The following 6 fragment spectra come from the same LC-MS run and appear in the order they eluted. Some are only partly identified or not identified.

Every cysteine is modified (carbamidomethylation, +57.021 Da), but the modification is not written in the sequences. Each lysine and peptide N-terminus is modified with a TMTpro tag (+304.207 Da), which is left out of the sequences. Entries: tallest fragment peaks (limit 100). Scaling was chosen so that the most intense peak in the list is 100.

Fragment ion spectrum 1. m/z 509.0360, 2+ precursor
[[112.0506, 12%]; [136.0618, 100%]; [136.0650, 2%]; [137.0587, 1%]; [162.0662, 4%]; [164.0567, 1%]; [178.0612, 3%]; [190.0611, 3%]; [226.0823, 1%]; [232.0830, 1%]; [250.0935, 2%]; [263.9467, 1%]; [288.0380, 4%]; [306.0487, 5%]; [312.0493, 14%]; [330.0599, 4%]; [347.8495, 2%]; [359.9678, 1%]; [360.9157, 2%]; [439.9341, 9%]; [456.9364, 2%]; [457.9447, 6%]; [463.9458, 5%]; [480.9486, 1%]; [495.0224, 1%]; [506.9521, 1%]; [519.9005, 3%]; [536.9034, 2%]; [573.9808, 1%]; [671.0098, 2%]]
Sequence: no reliable match

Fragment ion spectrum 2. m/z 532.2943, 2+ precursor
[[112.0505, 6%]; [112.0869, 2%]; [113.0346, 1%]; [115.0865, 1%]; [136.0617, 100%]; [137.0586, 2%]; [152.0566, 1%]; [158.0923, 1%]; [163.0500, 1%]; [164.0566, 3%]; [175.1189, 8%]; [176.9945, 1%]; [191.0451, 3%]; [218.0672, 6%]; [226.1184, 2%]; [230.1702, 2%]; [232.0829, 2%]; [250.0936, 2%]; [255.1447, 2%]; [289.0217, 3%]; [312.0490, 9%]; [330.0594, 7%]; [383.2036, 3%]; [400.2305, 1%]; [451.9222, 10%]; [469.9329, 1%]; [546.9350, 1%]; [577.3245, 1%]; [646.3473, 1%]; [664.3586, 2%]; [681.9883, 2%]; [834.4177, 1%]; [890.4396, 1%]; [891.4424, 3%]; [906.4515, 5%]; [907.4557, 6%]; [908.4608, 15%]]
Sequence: no confident match

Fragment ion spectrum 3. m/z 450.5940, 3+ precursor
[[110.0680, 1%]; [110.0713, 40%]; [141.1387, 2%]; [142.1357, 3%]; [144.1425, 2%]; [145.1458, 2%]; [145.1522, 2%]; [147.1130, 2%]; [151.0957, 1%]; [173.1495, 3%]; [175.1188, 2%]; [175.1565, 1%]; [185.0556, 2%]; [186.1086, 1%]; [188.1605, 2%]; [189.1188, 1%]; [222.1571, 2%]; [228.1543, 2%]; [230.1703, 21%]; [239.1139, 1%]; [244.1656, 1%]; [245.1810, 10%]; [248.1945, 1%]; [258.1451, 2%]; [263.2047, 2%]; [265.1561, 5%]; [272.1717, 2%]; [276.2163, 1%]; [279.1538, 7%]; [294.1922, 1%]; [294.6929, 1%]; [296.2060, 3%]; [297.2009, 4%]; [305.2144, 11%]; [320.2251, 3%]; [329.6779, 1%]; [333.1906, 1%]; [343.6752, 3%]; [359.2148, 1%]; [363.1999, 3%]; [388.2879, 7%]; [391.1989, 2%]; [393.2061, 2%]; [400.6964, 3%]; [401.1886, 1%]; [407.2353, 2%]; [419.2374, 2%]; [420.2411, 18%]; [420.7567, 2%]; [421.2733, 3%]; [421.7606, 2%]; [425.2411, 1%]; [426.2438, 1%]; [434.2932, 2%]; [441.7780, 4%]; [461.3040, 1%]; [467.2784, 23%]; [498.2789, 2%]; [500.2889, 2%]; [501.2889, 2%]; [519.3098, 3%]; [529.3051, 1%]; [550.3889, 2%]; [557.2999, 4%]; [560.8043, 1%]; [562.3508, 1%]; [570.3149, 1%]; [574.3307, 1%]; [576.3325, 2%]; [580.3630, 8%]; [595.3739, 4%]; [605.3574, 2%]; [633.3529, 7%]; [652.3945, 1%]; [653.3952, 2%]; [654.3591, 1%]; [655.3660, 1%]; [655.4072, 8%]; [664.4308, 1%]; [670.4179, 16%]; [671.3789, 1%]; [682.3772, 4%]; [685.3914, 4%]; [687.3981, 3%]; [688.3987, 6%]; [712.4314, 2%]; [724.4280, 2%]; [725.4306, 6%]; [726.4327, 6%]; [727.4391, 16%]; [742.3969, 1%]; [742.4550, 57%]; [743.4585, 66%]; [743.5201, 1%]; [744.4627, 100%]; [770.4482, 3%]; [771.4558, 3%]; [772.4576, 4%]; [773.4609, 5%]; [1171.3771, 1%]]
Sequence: not identified

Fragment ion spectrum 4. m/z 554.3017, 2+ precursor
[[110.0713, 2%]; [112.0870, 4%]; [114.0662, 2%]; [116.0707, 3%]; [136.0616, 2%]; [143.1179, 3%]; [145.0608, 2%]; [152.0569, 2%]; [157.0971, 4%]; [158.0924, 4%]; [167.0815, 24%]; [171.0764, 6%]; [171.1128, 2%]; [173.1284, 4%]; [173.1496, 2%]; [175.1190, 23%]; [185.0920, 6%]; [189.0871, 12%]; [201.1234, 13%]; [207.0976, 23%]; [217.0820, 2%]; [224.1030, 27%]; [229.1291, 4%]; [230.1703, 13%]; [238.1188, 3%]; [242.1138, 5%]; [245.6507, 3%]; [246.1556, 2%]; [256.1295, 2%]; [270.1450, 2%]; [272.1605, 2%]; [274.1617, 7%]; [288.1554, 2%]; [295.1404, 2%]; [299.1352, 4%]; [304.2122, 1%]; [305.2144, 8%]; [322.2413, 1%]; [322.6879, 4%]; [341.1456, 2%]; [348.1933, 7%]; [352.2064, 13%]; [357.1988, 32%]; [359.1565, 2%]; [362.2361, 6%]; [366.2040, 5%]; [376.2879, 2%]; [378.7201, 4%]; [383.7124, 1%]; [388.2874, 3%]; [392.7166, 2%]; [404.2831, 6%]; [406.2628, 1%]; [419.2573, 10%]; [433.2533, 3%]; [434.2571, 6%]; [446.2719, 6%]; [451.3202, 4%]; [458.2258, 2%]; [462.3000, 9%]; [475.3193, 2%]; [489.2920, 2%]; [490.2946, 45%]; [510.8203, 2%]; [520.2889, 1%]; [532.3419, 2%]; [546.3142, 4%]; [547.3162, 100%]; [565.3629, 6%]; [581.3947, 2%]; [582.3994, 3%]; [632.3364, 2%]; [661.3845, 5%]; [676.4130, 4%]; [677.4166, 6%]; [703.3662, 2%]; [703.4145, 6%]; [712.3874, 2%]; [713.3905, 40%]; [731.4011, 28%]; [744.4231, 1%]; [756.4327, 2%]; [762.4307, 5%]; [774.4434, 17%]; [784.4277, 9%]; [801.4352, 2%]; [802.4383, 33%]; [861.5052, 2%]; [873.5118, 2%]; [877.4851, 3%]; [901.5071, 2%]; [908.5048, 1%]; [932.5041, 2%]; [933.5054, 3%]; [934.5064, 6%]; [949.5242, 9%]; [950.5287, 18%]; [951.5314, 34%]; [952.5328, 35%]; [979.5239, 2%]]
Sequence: GGAGPSAVTS (prob. 0.90)
Annotation:
207.0976 y2
362.2361 b1
419.2573 b2
490.2946 b3
547.3162 b4
731.4011 b6
802.4383 b7
901.5071 b8
189.0871 y2-H2O
288.1554 y3-H2O
713.3905 b6-H2O
784.4277 b7-H2O
462.3000 a3
774.4434 a7
873.5118 a8
224.1030 GPS-H2O internal
238.1188 PSA-H2O internal
242.1138 GPS internal
256.1295 PSA internal
272.1605 AVT internal
305.2144 whole tag

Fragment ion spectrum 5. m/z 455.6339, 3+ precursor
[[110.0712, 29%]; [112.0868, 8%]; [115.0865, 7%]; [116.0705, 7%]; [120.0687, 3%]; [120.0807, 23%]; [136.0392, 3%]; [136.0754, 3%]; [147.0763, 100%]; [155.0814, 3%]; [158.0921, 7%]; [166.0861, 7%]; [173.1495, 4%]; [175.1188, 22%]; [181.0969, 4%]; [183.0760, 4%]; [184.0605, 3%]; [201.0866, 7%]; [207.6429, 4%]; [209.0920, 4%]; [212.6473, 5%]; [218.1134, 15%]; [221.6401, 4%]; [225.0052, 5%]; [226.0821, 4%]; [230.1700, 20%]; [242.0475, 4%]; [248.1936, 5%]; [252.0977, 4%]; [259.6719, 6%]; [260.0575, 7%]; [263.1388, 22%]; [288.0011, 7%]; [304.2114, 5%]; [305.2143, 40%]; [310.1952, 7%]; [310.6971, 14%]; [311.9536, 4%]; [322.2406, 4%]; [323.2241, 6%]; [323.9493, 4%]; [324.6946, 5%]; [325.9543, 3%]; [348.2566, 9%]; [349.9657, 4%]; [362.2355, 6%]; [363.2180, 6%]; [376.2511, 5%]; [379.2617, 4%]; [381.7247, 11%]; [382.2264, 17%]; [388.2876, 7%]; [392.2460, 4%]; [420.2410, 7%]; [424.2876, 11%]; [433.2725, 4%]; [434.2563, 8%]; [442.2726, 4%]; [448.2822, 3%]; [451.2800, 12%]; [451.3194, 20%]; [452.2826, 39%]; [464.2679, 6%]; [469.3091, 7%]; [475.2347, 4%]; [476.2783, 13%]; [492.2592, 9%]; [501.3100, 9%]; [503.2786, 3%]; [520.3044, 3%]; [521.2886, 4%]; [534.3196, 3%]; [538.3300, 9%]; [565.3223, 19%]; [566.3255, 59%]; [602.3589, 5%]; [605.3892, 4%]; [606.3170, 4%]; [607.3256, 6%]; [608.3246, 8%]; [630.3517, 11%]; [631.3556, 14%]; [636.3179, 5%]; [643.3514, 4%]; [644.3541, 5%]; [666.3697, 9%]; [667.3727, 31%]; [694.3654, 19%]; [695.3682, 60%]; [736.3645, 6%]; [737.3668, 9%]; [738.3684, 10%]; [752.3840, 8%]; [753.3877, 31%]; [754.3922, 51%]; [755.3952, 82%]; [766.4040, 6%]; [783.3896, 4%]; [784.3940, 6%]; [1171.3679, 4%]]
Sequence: unidentified

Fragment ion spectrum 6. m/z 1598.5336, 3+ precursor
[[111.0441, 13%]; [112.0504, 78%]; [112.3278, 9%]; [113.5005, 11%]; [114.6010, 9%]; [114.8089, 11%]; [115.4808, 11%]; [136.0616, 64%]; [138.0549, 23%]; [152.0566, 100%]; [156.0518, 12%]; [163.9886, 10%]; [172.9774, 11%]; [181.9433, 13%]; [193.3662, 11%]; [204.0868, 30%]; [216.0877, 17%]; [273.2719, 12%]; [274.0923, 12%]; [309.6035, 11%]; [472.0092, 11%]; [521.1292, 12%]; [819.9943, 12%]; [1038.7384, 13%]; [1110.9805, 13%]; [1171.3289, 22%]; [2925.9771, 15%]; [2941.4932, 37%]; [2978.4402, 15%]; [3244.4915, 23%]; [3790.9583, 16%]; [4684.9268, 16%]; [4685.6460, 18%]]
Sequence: unknown

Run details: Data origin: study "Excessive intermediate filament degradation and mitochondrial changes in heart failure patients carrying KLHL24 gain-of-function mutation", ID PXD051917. Material from Homo sapiens was analysed. Protease for the digest: trypsin. The peptide ions were fragmented by HCD; the mass spectrometer was Orbitrap Exploris 480.